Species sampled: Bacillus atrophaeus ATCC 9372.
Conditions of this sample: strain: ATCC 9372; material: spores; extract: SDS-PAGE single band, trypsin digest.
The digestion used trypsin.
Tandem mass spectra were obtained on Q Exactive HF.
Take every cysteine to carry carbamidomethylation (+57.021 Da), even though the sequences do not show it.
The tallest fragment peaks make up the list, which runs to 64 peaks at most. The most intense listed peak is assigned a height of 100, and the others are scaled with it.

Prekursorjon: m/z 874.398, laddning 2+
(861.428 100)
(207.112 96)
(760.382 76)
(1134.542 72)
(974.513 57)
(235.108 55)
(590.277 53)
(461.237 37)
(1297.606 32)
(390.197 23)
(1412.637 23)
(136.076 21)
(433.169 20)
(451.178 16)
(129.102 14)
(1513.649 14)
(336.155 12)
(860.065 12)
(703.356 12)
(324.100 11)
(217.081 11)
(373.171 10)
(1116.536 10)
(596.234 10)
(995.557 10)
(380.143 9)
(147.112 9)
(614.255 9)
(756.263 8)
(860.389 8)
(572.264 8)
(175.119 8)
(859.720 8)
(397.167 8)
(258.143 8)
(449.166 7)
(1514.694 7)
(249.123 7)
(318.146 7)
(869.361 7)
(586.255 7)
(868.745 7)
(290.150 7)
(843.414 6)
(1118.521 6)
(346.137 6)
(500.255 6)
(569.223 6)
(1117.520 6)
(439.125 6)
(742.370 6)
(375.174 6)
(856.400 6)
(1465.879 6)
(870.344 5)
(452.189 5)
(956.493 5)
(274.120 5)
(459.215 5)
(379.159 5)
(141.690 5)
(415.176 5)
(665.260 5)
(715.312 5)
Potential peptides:
1. SFTDYCLTGIEANEK - 99%
Modifications: only the fixed ones | Monoisotopic mass: 1746.7771 Da | Matched intensity: 82% | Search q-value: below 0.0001 | Protein: Aspartate ammonia-lyase (BATR1942_10070, A0ABM5LYH3) | Protein positions: 385-399 | Organism: Bacillus atrophaeus | Order taken from the database: S1-F2, N13-E14
Assignments:
| m/z | ion |
|---|---|
| 129.102 | y1-H2O |
| 136.076 | imm(Y) |
| 147.112 | y1 |
| 207.112 | a2 |
| 217.081 | internal-TD |
| 235.108 | b2 |
| 249.123 | internal-FT |
| 258.143 | y2-H2O |
| 274.120 | internal-CL |
| 318.146 | b3-H2O |
| 324.100 | internal-YC |
| 336.155 | b3 |
| 373.171 | y3-NH3 |
| 380.143 | internal-TDY |
| 390.197 | y3 |
| 433.169 | b4-H2O |
| 439.125 | internal-DYC |
| 451.178 | b4 |
| 461.237 | y4 |
| 572.264 | y5-H2O |
| 590.277 | y5 |
| 596.234 | b5-H2O |
| 703.356 | y6 |
| 742.370 | y7-H2O |
| 756.263 | b6-H2O |
| 760.382 | y7 |
| 843.414 | y8-H2O |
| 861.428 | y8 |
| 956.493 | y9-H2O |
| 974.513 | y9 |
| 1116.536 | y10-H2O |
| 1117.520 | y10-NH3 |
| 1118.521 | y10-NH3 13C |
| 1134.542 | y10 |
| 1297.606 | y11 |
| 1412.637 | y12 |